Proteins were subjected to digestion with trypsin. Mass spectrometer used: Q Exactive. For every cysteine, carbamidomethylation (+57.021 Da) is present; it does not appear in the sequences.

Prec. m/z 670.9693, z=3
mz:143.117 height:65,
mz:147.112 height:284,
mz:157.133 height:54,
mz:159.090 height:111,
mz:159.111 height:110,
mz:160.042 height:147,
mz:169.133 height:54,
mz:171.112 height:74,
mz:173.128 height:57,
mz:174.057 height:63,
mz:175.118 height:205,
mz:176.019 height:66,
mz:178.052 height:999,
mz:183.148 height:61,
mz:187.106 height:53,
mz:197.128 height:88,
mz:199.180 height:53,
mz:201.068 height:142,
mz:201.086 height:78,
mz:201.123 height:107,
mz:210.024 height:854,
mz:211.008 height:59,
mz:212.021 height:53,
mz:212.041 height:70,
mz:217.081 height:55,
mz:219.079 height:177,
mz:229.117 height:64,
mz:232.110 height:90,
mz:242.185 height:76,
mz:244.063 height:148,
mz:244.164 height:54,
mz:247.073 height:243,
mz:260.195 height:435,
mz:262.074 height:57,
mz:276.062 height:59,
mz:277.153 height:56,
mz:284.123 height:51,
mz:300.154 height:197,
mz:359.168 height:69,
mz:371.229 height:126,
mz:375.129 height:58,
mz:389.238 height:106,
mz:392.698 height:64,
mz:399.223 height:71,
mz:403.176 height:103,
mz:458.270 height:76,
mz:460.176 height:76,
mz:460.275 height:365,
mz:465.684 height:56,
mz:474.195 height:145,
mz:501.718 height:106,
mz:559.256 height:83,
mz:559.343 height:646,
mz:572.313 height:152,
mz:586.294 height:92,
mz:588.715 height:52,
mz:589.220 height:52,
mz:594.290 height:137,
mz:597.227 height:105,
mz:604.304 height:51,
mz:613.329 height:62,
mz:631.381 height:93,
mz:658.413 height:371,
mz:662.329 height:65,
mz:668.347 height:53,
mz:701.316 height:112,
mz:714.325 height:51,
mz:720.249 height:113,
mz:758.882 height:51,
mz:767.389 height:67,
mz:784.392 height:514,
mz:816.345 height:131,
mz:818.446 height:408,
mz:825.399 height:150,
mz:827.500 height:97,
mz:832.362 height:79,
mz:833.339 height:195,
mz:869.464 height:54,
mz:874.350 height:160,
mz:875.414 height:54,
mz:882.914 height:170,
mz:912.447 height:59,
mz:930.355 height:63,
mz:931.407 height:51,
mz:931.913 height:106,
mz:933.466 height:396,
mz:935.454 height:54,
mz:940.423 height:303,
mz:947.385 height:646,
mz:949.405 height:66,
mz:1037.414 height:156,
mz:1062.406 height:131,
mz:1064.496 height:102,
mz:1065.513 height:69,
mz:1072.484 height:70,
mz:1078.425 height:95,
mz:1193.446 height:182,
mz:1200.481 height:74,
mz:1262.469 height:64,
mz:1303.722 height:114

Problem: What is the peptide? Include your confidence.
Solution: {"MDN[+0.9840]SRDLNMDCVVAEIK": "99%"}

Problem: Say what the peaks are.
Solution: y1 147.11, y2 260.20, y3 389.24, y4 460.28, y5 559.34, y6 658.41, y7 818.45, y8 933.47, y9 1064.50, y14^2 825.40, y15^2 882.91, y16^2 940.42, b2 247.07, b7 833.34, b8 947.39, b8^2 474.20, b9 1078.43, b10 1193.45, b10^2 597.23, y2-H2O 242.19, y3-H2O 371.23, y16-NH3^2 931.91, b8-NH3 930.36, b8-NH3^2 465.68, b10-NH3^2 588.72, a2 219.08, int(VA-CO) 143.12, int(VA) 171.11, int(AE) 201.09, int(DL-CO) 201.12, int(DL) 229.12, int(DC) 276.06, int(VAE) 300.15, int(N[+0.9840]SR) 359.17, int(DCV) 375.13, int(VVAE) 399.22, b10-NH3^2 13C 589.22

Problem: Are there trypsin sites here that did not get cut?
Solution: No cut occurred after R5, so the count is 1.

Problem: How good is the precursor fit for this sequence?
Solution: The theoretical value, m/z 670.9692, yields a relative error of +0.2 ppm.

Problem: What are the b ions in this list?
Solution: b2, b7, b8, b9 and b10.